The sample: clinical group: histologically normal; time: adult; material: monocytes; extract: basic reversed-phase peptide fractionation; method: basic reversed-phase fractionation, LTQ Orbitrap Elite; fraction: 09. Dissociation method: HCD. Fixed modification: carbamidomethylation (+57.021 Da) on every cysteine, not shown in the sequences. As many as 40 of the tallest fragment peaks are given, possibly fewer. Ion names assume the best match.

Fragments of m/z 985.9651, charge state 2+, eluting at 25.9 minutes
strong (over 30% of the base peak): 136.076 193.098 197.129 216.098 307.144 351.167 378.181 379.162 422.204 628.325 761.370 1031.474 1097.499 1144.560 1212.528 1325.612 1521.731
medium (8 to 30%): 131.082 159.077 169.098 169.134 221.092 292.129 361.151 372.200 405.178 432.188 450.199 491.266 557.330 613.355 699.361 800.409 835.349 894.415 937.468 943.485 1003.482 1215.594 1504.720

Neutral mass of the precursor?
1969.916 Da, the result of (m/z minus 1.00728) times 2.

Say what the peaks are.
ion	m/z
y13	1521.731
a4	351.167
imm. Y	136.076
y3	378.181
b3	216.098
y2	307.144
y13^2+	761.370
b4	379.162
y9	1097.499
y11	1325.612
int GY-CO	193.098
int PV	197.129
y5	628.325
a5	422.204
y10	1212.528
int PV-CO	169.134
y7	800.409
b5	450.199
y6	699.361
int GY	221.092
b2	159.077
y4	491.266
int AGY	292.129
b5-H2O	432.188
b4-H2O	361.151
a2	131.082
y8	937.468
int AP	169.098

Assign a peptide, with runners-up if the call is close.
SAGYAPVLDCHTAHIACK [99%]

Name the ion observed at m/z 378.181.
m/z 378.181 is assigned as y3, that is, the last 3 residues (ACK), charge 1+.

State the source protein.
Elongation factor 1-alpha 1 (EEF1A1, P68104), residues 354 to 371.